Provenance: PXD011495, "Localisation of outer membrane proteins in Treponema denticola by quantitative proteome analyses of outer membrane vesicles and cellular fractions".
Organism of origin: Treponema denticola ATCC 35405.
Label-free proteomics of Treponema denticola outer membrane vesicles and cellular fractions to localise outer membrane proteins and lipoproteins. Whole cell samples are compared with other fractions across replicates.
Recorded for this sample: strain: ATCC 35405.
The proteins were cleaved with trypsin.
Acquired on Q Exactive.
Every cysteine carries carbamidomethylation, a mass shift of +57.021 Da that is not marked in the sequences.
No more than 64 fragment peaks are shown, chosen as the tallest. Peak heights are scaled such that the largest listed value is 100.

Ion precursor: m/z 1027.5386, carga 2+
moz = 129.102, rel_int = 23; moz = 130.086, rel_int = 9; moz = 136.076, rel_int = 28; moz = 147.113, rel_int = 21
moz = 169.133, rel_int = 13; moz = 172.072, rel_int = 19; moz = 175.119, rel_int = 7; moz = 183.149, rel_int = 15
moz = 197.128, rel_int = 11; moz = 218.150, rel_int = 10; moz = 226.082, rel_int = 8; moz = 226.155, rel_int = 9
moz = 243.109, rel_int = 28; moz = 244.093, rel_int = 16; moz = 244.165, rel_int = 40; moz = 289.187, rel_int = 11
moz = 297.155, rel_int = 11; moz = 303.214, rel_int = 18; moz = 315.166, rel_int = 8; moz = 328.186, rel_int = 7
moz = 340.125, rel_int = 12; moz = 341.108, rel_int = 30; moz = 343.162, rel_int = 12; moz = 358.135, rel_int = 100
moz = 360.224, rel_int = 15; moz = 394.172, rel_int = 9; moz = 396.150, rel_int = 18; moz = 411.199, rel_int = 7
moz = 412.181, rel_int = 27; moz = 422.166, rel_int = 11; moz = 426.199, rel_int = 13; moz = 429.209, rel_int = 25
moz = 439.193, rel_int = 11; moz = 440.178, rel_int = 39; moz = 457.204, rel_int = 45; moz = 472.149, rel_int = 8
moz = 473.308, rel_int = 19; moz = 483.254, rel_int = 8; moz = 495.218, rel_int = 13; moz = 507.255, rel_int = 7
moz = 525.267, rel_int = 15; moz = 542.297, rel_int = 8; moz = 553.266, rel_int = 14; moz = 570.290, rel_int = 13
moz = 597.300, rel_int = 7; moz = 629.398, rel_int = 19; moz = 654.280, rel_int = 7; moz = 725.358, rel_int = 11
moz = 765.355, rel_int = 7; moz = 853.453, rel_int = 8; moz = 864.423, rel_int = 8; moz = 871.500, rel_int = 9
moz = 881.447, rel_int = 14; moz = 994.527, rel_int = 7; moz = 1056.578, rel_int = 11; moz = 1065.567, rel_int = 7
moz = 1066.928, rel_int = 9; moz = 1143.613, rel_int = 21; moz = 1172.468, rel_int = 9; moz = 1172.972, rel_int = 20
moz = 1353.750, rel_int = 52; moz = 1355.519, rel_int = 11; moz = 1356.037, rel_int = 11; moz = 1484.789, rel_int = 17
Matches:
1. NGADVIMPISGGANQGVLAAAK [0.99]
Error: +0.0 ppm
Backbone bonds with an ion: 15 of 21
Identified fragments: 129.102: y1-18; 130.086: y1-17; 147.113: y1; 172.072: b2; 218.150: y2; 226.082: b3-17; 243.109: b3; 244.093: internal-GAD; 289.187: y3; 315.166: internal-ISGG; 328.186: internal-DVI; 340.125: b4-18; 341.108: b4-17; 343.162: internal-GADV; 358.135: b4; 360.224: y4; 429.209: a5; 439.193: b5-18; 440.178: b5-17; 457.204: b5; 473.308: y5; 483.254: internal-PISGGA; 542.297: a6; 553.266: b6-17; 570.290: b6; 629.398: y7; 871.500: y9; 1056.578: y12; 1143.613: y13; 1353.750: y15; 1484.789: y16